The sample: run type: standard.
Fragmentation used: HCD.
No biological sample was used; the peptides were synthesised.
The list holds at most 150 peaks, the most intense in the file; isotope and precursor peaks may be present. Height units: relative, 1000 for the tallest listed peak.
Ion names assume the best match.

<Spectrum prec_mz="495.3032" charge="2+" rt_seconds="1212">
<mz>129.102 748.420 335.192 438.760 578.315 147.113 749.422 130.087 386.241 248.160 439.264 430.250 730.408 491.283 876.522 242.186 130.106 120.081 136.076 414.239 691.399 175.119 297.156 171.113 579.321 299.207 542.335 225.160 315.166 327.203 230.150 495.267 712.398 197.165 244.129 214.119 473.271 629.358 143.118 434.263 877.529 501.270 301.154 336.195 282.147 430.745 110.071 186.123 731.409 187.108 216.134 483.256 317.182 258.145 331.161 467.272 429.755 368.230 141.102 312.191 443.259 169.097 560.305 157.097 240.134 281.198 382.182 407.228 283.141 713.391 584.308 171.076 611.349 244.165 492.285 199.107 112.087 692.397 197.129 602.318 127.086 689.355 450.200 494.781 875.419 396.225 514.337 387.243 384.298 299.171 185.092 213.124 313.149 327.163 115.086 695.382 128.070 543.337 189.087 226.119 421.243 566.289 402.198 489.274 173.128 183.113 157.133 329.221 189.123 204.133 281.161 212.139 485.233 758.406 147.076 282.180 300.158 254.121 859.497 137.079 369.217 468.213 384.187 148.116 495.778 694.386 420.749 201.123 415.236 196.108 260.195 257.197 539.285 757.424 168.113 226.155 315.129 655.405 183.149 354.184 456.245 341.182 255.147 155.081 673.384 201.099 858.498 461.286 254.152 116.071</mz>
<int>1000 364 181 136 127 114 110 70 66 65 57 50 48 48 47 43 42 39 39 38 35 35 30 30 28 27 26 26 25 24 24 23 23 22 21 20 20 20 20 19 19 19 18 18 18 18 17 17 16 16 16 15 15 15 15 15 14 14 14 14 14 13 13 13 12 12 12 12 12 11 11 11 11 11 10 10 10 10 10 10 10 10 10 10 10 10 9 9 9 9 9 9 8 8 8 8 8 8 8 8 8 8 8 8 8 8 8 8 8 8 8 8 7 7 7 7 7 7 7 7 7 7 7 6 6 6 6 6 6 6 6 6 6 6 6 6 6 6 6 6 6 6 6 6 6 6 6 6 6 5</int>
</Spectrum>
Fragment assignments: 129.102 is y(1)-H2O, 130.087 is y(1)-NH3, 130.106 is y(1)-H2O isotope, 143.118 is internal-GL-CO, 147.113 is y(1), 148.116 is y(1) isotope, 157.097 is internal-GV, 169.097 is internal-VS-H2O, 171.076 is internal-ST-H2O, 171.113 is internal-GL, 173.128 is internal-LS-CO, 183.113 is internal-LS-H2O, 186.123 is internal-KG, 187.108 is internal-VS, 189.087 is internal-ST, 201.123 is internal-LS, 225.160 is b(2)-NH3, 226.119 is internal-SGV-H2O, 230.150 is y(2)-H2O, 240.134 is internal-GLS-H2O, 242.186 is b(2), 244.129 is internal-SGV, 248.160 is y(2), 258.145 is internal-GLS, 281.198 is b(3)-H2O, 282.180 is b(3)-NH3, 299.207 is b(3), 315.166 is internal-GLSG, 317.182 is y(3)-H2O, 331.161 is internal-SGVS, 335.192 is y(3), 336.195 is y(3) isotope, 386.241 is internal-KGLS, 387.243 is internal-KGLS isotope, 429.755 is y(9)-H2O 2+, 430.250 is y(9)-NH3 2+, 434.263 is y(4), 438.760 is y(9) 2+, 439.264 is y(9) 2+ isotope, 473.271 is y(5)-H2O, 491.283 is y(5), 492.285 is y(5) isotope, 560.305 is y(6)-H2O, 578.315 is y(6), 579.321 is y(6) isotope, 673.384 is y(7)-H2O, 691.399 is y(7), 692.397 is y(7) isotope, 730.408 is y(8)-H2O, 731.409 is y(8)-H2O isotope, 748.420 is y(8), 749.422 is y(8) isotope, 858.498 is y(9)-H2O, 876.522 is y(9), 877.529 is y(9) isotope
Candidate sequences:
1) IKGLSGVSTK: very strong
Molecular formula: C43H80N12O14; Calculated mass: 988.5917 Da; Precursor error: +0.2 ppm; Bond coverage: 9 of 9; Measured neutral mass: 988.592 Da